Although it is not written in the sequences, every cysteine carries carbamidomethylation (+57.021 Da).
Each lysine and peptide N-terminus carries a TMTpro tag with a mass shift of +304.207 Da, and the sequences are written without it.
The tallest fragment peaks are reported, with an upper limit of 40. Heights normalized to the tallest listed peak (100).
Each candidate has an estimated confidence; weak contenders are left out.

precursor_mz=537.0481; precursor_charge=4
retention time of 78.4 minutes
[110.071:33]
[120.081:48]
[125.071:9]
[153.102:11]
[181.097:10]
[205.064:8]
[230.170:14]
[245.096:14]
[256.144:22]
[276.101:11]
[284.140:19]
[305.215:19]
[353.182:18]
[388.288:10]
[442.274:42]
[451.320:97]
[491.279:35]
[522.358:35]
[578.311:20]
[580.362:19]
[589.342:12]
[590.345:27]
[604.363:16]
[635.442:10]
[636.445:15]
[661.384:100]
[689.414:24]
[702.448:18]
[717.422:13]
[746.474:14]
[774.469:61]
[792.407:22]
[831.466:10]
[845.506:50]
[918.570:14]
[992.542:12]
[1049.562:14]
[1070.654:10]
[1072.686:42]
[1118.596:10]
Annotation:
451.32  y1
491.28  b2
604.36  b3
661.38  b4
774.47  b5
845.51  b6
992.54  b7
1049.56  b8
746.47  a5
276.10  internal AM(+15.99)G
305.22  tag ion
Top candidate: ADIGIAM(+15.99)GISGSDVSK
Certainty: 99%
Modified residues: oxidation on M7; Theoretical neutral mass: 2144.1644 Da; Mass error: -0.5 ppm; Backbone bonds with an ion: 8 of 15; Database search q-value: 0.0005; Source protein: Sodium/potassium-transporting ATPase subunit alpha-2 (Atp1a2, P06686); Position in protein: 725-740; Protein's organism: Rattus norvegicus; Stretches of unproven order: A1-D2, I9-S15

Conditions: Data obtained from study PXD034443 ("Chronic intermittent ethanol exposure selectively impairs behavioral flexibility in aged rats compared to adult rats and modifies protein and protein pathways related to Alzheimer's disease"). The material is from Rattus norvegicus. Sample conditions: material: hippocampus; time: young adult (8 weeks old at start); tmt mix: ethanol gavage and water gavage rats; fraction: 1. The enzyme used for digestion was trypsin. The instrument used was Q Exactive HF.